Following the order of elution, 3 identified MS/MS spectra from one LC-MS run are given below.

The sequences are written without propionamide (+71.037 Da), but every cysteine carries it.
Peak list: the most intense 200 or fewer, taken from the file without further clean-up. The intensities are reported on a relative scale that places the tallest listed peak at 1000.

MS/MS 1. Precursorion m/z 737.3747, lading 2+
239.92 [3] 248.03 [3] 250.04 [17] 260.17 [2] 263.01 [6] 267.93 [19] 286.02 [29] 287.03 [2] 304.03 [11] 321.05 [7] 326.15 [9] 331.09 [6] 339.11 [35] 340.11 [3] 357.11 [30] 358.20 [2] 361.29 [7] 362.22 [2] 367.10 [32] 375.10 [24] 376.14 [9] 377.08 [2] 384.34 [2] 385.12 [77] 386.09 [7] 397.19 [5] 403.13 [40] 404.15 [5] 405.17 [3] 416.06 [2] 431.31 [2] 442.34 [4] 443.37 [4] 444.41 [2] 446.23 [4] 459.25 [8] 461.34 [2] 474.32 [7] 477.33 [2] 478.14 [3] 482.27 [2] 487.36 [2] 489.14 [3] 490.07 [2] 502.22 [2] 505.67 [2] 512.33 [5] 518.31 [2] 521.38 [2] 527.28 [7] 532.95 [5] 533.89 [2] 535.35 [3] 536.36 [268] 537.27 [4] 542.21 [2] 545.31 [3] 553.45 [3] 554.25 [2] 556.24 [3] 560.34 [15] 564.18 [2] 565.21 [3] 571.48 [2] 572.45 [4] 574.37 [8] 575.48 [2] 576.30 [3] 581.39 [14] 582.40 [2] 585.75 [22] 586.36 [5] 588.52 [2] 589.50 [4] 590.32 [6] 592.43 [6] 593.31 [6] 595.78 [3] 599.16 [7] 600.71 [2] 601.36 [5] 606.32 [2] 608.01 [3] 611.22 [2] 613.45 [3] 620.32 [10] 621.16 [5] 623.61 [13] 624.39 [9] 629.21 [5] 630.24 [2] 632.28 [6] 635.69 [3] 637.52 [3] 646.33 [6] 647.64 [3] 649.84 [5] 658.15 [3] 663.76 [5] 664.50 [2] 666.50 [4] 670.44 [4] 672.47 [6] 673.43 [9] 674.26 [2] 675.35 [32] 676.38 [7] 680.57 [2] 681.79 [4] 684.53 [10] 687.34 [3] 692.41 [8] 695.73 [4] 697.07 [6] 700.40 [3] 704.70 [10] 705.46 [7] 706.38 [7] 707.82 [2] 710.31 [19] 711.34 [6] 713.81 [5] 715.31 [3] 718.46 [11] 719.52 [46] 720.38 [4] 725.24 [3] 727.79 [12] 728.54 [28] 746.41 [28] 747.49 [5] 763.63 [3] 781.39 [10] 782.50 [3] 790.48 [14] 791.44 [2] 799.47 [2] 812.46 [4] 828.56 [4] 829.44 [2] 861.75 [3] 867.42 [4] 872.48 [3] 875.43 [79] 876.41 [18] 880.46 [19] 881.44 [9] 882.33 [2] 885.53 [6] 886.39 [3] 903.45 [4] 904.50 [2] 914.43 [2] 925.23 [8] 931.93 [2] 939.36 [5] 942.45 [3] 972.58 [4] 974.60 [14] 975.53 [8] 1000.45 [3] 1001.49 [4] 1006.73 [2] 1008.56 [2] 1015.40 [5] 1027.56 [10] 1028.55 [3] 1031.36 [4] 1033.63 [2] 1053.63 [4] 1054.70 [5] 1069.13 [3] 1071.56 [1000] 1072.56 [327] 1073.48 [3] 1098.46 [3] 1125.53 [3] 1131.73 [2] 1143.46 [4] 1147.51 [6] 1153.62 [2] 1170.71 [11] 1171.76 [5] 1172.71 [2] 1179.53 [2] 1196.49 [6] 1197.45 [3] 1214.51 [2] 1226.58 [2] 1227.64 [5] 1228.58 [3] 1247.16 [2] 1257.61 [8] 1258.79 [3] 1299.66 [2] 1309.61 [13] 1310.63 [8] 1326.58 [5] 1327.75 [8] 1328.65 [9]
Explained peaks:
y6	675.35
y7 +A	746.41
y8 +E	875.43
y10 +PV	1071.56
y10(2+)	536.36
y11(2+) +V	585.75
b4	403.13
b3-H2O	286.02
b4-H2O	385.12
a4	375.10
b4-H2O iso1	386.09
b4 iso1	404.15
y6 iso1	676.38
y7 iso1	747.49
y8 iso1	876.41
y10 iso1	1072.56
ID: ESSVPVEADTQAIK
Estimated confidence: 0.99
Other contenders: -
Mods: none; Precursor error: -0.7 ppm; Explained intensity: 65%; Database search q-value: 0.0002

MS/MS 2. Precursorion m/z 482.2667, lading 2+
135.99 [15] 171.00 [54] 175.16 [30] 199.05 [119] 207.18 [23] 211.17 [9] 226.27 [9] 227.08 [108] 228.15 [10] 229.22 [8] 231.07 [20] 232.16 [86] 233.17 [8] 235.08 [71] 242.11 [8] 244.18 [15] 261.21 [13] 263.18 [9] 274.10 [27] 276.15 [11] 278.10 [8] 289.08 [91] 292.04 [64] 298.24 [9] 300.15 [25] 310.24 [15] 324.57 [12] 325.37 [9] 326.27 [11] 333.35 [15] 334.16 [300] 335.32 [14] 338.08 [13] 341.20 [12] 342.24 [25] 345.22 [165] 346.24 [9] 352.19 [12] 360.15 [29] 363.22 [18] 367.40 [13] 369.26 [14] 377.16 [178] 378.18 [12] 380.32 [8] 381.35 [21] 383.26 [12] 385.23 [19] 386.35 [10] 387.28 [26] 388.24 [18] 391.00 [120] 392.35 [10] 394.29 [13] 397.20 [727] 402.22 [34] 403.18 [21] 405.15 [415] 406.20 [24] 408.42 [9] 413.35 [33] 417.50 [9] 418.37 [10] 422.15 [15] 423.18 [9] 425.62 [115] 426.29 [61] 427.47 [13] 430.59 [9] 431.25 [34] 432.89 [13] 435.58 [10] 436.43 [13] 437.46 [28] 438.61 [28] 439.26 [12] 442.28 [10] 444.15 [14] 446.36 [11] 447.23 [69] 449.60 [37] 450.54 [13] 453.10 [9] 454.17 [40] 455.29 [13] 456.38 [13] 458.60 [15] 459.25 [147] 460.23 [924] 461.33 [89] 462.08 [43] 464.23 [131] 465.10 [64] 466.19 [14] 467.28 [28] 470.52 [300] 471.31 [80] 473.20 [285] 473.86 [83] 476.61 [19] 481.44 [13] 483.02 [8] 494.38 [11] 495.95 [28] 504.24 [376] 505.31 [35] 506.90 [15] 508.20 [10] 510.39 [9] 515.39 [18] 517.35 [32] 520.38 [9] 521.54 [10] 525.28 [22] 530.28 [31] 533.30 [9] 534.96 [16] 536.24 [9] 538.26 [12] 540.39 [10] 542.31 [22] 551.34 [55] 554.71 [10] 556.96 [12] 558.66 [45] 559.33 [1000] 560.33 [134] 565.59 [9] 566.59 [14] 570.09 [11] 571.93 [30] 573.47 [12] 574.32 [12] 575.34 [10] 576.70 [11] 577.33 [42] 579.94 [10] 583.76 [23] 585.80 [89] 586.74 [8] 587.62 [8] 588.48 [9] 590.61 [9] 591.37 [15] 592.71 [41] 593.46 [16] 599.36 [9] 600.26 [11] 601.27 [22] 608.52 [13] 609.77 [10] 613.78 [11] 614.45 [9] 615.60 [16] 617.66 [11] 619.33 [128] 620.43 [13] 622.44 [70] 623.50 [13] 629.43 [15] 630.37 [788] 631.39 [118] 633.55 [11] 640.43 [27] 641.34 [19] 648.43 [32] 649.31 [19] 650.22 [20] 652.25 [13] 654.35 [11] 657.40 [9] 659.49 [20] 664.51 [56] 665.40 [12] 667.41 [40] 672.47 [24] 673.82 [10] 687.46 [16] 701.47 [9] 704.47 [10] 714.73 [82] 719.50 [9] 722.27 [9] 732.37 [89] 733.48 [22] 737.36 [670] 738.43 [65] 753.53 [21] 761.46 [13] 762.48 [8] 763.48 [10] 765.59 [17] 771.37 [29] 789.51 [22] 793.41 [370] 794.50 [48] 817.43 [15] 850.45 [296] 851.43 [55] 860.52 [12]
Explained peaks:
y1 +R	175.16
y2 +G	232.16
y3 +L	345.22
y4 +D	460.23
y5 +V	559.33
y6 +A	630.37
y7 +Y	793.41
y7(2+)	397.20
y8 +G	850.45
y8(2+)	425.62
b3 +LGY	334.16
b4 +A	405.15
b5 +V	504.24
b6 +D	619.33
b7 +L	732.37
b8 +G	789.51
y5-NH3	542.31
b4-H2O	387.28
b6-H2O	601.27
b8-H2O	771.37
p-H2O(2+)	473.20
b4 iso1	406.20
y4 iso1	461.33
b5 iso1	505.31
y5 iso1	560.33
b6 iso1	620.43
y6 iso1	631.39
b7 iso1	733.48
y7 iso1	794.50
y8 iso1	851.43
ID: LGYAVDLGR
Estimated confidence: 0.99
Other contenders: -
Mods: none; Precursor error: +0.3 ppm; Explained intensity: 57%; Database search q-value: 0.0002

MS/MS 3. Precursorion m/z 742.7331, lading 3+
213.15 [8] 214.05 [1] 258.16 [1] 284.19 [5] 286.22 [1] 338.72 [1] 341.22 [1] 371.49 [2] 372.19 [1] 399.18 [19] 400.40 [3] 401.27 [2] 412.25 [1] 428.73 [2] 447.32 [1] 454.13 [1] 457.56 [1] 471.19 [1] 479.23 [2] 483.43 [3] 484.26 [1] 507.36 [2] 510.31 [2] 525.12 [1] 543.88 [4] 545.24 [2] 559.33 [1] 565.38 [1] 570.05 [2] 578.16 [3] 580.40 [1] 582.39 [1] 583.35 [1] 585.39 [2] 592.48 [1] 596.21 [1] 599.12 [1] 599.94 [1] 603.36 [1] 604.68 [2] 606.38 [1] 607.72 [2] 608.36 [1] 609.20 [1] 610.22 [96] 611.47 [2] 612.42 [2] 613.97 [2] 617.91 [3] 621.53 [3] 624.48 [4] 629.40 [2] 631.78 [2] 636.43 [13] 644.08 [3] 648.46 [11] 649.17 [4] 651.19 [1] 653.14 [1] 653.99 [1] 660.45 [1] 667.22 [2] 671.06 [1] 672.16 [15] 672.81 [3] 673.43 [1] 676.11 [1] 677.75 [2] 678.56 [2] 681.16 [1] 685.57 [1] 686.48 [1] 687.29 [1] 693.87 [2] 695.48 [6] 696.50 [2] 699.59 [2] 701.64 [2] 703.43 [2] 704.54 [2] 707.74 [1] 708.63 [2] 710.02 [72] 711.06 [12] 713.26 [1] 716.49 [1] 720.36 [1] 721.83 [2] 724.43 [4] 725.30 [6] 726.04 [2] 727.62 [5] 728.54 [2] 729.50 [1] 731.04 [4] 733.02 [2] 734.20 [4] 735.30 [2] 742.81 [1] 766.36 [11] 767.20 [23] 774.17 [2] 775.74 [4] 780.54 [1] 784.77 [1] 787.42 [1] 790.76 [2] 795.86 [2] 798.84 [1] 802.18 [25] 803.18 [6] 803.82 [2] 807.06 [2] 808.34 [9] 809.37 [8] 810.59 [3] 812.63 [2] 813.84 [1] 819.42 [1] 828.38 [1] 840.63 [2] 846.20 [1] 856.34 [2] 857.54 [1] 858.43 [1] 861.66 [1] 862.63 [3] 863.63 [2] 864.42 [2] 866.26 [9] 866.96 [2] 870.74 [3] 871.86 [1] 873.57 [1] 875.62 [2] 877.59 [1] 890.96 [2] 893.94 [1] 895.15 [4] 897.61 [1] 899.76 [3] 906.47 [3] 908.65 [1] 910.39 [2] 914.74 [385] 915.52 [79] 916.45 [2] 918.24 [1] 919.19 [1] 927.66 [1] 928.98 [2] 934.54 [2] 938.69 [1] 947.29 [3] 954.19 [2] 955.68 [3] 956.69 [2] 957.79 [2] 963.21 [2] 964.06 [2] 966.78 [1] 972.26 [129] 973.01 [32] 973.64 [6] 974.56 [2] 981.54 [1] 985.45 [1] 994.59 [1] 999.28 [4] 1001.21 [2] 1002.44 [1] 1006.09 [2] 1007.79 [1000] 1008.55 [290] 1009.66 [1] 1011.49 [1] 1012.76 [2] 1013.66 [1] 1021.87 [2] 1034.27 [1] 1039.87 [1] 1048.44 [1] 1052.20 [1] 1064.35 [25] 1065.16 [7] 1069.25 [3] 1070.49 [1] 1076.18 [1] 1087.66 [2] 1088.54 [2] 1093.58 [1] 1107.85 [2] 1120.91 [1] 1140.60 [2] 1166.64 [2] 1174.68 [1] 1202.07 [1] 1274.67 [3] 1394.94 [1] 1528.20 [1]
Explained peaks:
y14(2+)	802.18
y16(2+) +PQ	914.74
y17(2+) +D	972.26
y18(2+) +A	1007.79
y19(2+) +I	1064.35
y16(3+) or y5-H2O	610.22
ID: VIADPQAIFGQETDLIRPSR
Estimated confidence: 0.90
Other contenders: -
Mods: none; Precursor error: -1.3 ppm; Explained intensity: 63%; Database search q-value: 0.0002

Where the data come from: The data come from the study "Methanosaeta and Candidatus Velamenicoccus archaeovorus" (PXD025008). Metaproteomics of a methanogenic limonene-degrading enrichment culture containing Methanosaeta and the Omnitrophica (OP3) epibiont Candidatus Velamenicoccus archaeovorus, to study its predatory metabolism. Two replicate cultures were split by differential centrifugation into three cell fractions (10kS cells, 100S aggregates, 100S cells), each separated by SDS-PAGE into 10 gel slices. Experimental condition: run type: fraction series; organism: Methanosaeta and Candidatus Velamenicoccus archaeovorus (enrichment culture); material: cells; medium: methanogenic medium with limonene as carbon source; extract: 10 000 S pellet (10kS cells); fraction: gel slice 02. Proteins were proteolysed with trypsin. Setup: LTQ Orbitrap Velos, CID. MS2 resolution: low (0.5 m/z tolerance).